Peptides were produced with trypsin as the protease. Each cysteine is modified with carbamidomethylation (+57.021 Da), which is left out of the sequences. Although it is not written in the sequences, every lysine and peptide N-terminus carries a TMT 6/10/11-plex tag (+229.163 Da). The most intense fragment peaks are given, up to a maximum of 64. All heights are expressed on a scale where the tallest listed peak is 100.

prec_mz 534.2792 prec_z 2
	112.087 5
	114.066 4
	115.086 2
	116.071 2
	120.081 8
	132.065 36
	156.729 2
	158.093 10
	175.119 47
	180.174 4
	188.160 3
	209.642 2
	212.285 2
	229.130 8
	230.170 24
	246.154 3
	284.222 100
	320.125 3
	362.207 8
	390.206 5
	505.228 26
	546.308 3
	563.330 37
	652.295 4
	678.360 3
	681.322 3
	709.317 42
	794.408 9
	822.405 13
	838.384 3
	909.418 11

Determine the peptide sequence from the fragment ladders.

At charge 2+, a precursor m/z of 534.2792 gives a neutral mass of 1066.544 Da.

y ladder as read from the C-terminus, with water plus a proton (19.018) as the base:
y1 175.119: +156.101 = R
y2 246.154: +71.035 = A
y 563.330: +317.176 = a gap of unknown composition
y 678.360: +115.030 = D
Difference between MH+ and the last y ion: 389.19 = C(+57.02) with the terminal +229.16

b series (read from the N-terminus; start 1.007, a proton):
b1 390.206: +389.199 = C(+57.02) with the terminal +229.16
b2 505.228: +115.022 = D
b3 652.295: +147.067 = F
b4 709.317: +57.022 = G
b5 822.405: +113.088 = L/I
Remaining mass between the last b ion and MH+ - H2O: 227.14 = a gap consistent with A + R, or L/I + N, or Q + V

CDFGLAR matches; calculated mass 1066.543 Da. Note that the steps do not separate L from I.

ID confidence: 0.99
Annotation: imm. R-NH3 = 112.09 | imm. F = 120.08 | y1-NH3 = 158.09 | y1 = 175.12 | y2-NH3 = 229.13 | whole tag = 230.17 | y2 = 246.15 | internal-DFG = 320.13 | a1 = 362.21 | b1 = 390.21 | b2 = 505.23 | y5-NH3 = 546.31 | y5 = 563.33 | b3 = 652.30 | y6 = 678.36 | a4 = 681.32 | b4 = 709.32 | a5 = 794.41 | b5 = 822.41